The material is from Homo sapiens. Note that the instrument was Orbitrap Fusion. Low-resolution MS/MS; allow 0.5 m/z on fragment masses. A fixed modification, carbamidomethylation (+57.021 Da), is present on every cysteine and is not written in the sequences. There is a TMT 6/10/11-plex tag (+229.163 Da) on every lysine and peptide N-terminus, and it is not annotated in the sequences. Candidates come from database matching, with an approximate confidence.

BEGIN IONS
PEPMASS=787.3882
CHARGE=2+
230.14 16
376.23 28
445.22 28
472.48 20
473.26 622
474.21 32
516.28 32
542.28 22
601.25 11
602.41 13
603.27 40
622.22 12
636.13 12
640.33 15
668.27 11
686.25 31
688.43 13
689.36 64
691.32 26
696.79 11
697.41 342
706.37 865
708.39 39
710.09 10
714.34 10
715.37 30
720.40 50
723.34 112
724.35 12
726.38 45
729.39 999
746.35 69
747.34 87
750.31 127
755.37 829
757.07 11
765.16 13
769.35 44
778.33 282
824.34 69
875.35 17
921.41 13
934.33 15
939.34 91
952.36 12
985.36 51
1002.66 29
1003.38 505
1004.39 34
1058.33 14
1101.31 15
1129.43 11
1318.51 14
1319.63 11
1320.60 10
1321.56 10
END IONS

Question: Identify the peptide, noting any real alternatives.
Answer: SGAASM(+15.99)PSS(+79.97)PK, 99%

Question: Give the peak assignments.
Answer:
473.26,y2
1003.38,b9-H3PO4
778.33,p-H2O^2
750.31,b6
824.34,y5
726.38,y5-H3PO4
603.27,b5
1004.39,b9-H3PO4+i
474.21,y2+i
516.28,b4
445.22,b3
376.23,y1
542.28,y3-H3PO4